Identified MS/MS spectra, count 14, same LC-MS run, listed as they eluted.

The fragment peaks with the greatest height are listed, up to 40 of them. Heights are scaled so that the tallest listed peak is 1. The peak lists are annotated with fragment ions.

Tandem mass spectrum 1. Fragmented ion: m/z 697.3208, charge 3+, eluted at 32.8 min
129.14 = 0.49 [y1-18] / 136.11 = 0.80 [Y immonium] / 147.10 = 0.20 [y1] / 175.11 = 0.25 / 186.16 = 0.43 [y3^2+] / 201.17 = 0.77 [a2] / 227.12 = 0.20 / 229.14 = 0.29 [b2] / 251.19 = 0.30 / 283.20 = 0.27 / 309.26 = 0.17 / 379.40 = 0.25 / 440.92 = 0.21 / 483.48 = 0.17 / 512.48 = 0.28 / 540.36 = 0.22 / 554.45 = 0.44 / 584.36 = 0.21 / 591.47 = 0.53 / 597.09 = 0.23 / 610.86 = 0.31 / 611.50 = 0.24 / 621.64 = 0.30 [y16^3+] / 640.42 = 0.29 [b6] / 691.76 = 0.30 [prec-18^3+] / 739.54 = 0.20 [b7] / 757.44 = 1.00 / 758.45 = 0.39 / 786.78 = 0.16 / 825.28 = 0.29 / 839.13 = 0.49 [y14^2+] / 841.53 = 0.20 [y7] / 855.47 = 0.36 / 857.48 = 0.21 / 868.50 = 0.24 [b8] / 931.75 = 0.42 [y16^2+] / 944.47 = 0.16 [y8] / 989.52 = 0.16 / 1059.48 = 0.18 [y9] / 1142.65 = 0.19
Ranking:
1) DIGKPEVEYDCDNLQHSK (90%)

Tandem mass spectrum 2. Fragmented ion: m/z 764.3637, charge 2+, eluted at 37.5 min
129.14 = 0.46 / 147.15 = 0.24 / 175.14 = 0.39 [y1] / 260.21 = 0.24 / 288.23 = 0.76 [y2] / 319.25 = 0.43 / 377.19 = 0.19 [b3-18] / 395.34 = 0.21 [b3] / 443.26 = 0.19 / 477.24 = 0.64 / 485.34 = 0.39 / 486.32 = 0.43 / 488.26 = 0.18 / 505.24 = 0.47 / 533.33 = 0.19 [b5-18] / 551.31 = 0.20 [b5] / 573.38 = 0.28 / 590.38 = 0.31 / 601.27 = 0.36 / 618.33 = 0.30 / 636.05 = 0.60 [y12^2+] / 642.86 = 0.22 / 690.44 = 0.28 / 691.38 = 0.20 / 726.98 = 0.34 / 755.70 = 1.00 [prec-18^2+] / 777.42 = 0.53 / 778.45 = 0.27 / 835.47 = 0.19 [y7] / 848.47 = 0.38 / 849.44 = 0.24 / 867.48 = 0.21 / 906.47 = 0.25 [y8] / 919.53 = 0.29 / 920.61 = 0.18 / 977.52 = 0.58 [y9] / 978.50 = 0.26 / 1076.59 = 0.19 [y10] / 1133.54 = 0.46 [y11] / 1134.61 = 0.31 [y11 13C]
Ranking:
1) EQHGVAASCLEDLR (90%)

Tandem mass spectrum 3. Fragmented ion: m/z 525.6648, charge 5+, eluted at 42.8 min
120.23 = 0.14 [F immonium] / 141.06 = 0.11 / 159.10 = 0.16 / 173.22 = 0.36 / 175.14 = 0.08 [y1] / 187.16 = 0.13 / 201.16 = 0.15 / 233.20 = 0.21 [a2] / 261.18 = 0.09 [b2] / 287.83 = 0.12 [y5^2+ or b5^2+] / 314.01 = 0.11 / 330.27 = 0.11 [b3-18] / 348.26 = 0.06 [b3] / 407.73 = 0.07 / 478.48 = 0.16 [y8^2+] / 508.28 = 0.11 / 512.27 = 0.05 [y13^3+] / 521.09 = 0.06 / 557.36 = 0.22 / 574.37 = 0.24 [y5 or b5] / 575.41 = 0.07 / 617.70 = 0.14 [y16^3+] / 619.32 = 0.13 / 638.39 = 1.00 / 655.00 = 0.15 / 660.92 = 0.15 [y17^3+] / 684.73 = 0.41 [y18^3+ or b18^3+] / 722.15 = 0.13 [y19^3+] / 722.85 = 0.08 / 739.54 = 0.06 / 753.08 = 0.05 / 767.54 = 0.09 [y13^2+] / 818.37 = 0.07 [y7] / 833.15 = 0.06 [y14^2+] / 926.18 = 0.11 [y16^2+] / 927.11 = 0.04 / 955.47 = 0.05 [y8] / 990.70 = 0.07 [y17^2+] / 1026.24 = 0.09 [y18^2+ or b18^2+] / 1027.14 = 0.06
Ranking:
1) IFSIIAEGEMHEAIKHEDPCAKR (90%)

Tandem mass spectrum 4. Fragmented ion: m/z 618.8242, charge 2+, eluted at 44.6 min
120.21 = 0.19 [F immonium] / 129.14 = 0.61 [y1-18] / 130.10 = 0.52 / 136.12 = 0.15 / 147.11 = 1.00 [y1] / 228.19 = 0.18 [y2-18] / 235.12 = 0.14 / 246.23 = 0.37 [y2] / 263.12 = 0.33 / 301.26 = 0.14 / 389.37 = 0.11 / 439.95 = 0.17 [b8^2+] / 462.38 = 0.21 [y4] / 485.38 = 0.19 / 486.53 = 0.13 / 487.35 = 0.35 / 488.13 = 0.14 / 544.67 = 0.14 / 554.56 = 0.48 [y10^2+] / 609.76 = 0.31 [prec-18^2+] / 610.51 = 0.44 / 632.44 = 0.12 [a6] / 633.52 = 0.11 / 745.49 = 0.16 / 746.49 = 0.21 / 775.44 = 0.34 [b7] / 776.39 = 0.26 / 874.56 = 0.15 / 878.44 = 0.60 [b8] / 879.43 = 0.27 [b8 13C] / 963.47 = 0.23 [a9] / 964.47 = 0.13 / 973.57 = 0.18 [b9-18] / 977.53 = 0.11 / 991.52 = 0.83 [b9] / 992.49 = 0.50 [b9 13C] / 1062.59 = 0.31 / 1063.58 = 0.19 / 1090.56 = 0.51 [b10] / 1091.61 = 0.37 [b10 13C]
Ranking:
1) EFRGLGDCLVK (90%)

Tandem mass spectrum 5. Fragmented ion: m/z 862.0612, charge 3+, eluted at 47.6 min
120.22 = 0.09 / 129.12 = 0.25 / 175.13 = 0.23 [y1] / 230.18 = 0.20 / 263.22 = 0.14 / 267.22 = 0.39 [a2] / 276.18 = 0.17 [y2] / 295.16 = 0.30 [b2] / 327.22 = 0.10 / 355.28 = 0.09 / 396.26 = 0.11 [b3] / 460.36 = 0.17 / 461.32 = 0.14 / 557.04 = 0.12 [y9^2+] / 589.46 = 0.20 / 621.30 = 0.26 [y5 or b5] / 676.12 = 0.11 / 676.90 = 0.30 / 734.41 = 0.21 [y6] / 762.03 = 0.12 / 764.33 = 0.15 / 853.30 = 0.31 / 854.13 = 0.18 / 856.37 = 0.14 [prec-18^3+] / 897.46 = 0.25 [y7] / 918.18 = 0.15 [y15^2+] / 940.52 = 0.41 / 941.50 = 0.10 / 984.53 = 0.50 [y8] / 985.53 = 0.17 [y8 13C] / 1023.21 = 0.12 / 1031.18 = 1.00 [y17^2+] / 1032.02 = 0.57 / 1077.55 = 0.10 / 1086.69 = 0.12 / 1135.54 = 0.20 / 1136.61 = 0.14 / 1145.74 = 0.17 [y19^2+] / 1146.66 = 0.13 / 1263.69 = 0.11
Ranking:
1) FFTQPEKDFCNDKSYISEETR (90%)

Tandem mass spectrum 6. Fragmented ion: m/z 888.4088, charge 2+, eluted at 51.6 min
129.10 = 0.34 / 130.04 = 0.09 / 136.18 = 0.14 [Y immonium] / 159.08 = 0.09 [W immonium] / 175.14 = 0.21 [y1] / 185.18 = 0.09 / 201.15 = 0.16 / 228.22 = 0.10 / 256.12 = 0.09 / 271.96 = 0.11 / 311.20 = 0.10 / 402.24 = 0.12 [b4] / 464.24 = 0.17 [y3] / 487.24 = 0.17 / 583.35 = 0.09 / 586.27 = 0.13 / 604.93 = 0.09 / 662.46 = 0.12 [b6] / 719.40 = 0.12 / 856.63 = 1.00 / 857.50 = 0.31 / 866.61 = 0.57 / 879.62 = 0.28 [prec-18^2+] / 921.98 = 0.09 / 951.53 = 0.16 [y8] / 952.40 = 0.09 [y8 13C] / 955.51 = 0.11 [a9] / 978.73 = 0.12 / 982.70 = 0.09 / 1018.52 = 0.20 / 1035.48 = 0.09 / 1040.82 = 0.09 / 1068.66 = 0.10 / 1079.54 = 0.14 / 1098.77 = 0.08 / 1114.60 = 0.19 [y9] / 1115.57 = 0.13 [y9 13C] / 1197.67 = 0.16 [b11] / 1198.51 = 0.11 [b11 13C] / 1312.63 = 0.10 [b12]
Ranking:
1) KGTDIM[+15.9949]YTGTLDCWR (90%)

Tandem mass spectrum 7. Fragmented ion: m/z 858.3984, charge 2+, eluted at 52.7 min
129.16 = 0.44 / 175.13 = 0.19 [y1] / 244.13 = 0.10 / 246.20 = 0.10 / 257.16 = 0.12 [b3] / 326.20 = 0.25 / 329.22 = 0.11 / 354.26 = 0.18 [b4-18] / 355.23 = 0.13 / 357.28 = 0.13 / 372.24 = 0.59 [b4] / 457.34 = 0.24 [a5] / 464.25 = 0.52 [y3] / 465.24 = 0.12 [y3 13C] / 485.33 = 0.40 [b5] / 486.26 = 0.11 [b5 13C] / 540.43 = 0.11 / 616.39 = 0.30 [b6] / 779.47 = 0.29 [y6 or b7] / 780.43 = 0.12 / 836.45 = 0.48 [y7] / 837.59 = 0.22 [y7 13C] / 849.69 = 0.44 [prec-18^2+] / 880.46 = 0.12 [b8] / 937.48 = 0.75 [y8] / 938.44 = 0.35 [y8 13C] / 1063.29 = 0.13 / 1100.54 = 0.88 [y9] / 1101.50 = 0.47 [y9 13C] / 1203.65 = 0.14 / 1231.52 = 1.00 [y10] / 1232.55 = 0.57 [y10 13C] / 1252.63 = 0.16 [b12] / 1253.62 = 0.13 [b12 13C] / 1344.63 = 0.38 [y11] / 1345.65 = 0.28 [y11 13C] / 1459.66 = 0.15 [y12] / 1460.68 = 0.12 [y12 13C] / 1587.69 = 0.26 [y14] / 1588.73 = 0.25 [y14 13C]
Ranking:
1) KGADIMYTGTVDCWR (90%)

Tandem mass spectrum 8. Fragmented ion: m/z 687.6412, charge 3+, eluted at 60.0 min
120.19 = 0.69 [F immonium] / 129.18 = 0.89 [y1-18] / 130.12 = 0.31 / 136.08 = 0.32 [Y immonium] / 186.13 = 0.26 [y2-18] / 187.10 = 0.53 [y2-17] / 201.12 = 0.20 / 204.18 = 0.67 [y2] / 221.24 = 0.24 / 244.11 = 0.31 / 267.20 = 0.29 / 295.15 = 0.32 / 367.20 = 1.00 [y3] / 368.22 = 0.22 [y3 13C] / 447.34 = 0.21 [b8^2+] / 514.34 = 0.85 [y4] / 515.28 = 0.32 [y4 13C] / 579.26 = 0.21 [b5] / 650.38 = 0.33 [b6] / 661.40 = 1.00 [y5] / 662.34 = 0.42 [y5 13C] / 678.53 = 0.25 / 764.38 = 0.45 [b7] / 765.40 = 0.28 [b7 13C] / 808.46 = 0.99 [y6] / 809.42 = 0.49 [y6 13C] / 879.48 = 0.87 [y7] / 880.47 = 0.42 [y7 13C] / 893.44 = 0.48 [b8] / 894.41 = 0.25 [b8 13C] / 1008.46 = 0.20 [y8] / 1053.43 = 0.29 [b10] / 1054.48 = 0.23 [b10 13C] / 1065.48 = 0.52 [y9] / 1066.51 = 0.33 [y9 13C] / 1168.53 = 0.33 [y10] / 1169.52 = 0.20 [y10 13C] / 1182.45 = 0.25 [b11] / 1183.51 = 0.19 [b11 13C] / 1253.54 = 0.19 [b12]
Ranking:
1) KYGETANECGEAFFFYGK (90%)

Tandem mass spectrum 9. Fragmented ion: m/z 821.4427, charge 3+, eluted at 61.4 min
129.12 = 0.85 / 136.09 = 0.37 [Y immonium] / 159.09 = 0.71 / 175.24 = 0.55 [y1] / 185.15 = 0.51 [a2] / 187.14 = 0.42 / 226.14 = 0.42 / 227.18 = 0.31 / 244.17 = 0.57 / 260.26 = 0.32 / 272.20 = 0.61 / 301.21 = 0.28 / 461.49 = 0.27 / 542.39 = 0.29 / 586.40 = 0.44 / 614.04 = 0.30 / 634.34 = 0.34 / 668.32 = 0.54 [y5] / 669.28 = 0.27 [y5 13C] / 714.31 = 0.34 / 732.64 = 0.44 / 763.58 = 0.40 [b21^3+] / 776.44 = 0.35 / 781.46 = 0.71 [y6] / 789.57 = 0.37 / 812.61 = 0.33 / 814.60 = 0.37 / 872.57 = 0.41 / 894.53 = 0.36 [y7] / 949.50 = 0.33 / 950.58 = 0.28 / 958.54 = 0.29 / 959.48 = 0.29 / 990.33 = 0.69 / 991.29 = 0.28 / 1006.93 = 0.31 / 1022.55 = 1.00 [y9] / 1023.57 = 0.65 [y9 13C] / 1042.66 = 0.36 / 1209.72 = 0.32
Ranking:
1) LVKEKEEVEGISVGAILSDYQR (90%)
Intensity explained: 31% | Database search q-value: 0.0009

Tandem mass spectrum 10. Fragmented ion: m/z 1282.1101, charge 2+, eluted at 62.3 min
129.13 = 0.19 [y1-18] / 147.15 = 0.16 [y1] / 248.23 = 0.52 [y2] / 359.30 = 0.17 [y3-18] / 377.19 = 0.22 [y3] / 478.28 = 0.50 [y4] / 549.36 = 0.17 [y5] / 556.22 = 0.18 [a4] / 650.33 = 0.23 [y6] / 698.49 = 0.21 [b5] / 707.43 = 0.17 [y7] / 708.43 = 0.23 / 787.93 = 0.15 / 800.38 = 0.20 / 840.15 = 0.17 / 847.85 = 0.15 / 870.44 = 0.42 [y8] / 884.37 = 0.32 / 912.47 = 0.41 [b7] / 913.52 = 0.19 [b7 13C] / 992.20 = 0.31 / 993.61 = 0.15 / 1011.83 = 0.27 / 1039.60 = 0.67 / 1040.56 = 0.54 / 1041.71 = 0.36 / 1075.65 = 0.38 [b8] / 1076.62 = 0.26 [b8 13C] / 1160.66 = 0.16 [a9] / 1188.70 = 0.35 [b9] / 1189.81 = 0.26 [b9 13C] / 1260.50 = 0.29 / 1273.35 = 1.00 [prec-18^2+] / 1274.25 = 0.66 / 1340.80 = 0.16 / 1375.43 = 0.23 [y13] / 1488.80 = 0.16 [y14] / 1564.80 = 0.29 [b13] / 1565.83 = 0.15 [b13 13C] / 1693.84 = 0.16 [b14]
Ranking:
1) LRQWNTLYLCGTDEYGTATETK (90%)

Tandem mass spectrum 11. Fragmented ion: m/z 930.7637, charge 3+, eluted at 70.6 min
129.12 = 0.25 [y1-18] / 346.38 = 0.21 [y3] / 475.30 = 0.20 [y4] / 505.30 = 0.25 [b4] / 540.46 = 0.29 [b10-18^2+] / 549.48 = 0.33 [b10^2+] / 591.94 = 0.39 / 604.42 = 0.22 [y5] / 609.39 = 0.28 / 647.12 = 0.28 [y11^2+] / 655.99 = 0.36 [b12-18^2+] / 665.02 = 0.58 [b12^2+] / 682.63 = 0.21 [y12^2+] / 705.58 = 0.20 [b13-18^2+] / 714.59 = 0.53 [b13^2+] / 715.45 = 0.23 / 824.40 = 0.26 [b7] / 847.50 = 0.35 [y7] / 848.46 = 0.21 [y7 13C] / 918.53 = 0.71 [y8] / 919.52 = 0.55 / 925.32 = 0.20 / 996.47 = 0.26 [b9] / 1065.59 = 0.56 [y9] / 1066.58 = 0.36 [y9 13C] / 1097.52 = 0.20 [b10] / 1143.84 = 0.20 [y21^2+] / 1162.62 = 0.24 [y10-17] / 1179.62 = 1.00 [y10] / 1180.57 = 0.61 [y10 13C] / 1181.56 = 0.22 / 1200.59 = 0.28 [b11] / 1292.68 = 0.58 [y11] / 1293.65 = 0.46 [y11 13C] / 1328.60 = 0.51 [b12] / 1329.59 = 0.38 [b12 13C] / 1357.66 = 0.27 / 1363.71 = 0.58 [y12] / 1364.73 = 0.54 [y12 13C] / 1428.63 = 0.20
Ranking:
1) GYFHTFAGDTCQVALNFANEEEAKK (90%)

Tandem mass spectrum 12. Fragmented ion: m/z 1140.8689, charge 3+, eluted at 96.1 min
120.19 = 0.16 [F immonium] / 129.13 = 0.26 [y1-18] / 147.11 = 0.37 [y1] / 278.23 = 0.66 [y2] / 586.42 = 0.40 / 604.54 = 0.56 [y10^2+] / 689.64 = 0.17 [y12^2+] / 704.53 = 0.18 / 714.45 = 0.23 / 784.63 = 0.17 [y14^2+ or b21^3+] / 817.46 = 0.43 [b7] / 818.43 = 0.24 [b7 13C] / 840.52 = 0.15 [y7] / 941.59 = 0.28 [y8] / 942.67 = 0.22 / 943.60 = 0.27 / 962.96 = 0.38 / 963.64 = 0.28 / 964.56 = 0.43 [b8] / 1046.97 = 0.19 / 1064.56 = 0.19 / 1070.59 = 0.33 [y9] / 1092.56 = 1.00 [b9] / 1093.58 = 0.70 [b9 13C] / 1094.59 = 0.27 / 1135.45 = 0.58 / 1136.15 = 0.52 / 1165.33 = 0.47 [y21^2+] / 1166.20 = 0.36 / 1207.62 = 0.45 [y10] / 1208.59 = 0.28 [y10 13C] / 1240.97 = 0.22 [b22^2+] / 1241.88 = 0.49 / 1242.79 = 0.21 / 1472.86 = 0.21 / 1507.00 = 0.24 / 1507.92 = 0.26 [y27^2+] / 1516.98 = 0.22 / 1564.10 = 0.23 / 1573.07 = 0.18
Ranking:
1) FRCPEALFQPSFLGMESCGIHETTFNSIMK (90%)

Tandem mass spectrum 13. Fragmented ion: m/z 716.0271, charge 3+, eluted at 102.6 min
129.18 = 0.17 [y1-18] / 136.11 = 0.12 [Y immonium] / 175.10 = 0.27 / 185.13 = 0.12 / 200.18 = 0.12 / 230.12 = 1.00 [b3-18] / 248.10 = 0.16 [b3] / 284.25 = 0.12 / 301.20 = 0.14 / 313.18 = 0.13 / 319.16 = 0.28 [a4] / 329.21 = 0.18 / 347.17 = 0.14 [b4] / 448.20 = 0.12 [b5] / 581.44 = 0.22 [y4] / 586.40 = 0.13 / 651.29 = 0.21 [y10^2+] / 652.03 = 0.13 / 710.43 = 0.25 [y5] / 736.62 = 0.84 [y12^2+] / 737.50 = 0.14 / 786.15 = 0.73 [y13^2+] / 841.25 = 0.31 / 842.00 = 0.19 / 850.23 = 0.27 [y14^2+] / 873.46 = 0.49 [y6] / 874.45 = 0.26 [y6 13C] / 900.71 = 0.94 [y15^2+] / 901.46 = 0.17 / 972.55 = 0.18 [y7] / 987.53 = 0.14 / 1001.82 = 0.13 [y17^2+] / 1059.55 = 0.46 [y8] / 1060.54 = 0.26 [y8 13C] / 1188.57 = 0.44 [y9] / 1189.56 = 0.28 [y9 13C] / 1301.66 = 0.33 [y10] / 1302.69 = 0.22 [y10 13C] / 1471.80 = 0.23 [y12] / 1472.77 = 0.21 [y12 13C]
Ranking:
1) GSCVTQVGLLESVYEMFRK (90%)

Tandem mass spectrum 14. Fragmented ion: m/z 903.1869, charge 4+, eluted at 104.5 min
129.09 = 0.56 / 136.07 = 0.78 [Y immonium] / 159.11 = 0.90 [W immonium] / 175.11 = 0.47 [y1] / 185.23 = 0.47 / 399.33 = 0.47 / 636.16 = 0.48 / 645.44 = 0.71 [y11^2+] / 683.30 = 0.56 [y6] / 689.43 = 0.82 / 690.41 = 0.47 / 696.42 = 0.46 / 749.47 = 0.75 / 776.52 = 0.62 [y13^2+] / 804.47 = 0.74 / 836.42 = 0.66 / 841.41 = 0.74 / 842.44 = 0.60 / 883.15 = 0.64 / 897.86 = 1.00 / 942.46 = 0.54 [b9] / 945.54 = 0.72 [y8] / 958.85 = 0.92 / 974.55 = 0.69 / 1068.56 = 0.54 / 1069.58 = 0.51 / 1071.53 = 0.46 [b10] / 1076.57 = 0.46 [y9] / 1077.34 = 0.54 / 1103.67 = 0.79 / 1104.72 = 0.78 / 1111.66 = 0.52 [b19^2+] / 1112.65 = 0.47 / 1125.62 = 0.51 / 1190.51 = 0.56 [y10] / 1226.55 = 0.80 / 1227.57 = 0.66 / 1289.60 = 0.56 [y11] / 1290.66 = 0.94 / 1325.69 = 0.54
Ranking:
1) VFHGADSDIEWLQKDFGLYVVNMFDTHQAAR (90%)
Intensity explained: 31% | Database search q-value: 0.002

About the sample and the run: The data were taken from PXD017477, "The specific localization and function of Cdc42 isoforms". Sample source (organism): Homo sapiens. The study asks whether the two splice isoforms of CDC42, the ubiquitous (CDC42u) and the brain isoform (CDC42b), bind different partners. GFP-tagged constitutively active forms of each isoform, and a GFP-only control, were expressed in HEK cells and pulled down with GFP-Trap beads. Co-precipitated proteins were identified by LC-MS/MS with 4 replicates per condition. Conditions of this sample: strain: HEK; material: cell lysate; extract: GFP-Trap immunoprecipitation, on-bead trypsin/LysC digest; time: 2 days after transfection. Cleaved with trypsin. Note that the data were acquired on Orbitrap Fusion with HCD fragmentation. MS2 resolution: low (0.5 m/z tolerance).